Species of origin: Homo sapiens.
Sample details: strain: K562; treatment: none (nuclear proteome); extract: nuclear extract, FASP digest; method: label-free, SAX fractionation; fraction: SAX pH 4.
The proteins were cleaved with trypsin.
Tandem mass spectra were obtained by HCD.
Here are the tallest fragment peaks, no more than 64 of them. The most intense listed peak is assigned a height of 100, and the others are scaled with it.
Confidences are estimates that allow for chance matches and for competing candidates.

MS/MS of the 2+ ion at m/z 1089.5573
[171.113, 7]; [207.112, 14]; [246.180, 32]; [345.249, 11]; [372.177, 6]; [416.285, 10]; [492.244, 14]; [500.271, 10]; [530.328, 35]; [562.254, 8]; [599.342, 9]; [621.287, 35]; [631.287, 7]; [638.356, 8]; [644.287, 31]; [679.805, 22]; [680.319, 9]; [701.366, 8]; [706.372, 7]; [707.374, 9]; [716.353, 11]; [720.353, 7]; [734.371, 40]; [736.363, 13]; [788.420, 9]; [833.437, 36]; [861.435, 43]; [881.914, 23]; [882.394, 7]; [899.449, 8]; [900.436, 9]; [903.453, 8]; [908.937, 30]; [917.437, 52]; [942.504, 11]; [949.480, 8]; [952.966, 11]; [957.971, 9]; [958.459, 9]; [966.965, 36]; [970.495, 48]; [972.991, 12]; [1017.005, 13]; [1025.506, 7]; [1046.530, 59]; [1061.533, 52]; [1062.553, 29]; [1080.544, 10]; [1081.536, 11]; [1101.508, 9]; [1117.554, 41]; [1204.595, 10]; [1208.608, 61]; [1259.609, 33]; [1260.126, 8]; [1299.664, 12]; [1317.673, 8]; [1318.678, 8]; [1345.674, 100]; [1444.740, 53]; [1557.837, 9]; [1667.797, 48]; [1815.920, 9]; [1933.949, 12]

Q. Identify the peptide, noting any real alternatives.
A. SFKEEIVHFSISEDNAVVK
Probability correct: 0.99

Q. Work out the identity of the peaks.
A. 171.11 internal AV, 207.11 a2+, 246.18 y2+, 345.25 y3+, 372.18 internal EEI, 416.29 y4+, 492.24 b4+, 500.27 internal KEEI, 530.33 y5+, 621.29 b5+, 706.37 a6+, 716.35 b6-H2O+, 734.37 b6+, 833.44 b7+, 861.44 y8+, 881.91 b15++, 899.45 y16-H2O++, 917.44 b16++, 942.50 a8+, 957.97 b17-H2O++, 958.46 b17-NH3++, 966.97 b17++, 970.50 b8+, 1061.53 y10+, 1080.54 prec-H2O++, 1117.55 b9+, 1204.60 b10+, 1208.61 y11+, 1299.66 b11-H2O+, 1317.67 b11+, 1318.68 b11+ M+1, 1345.67 y12+, 1444.74 y13+, 1557.84 y14+, 1815.92 y16+

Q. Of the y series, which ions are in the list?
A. y2, y3, y4, y5, y8, y10, y11, y12, y13, y14 and y16.

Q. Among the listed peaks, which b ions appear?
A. b4, b5, b6, b7, b8, b9, b10, b11, b15, b16 and b17.

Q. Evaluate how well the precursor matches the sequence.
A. Calculated m/z 1089.5575 implies an error of -0.2 ppm.

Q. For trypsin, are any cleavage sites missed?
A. After K3; 1 in total.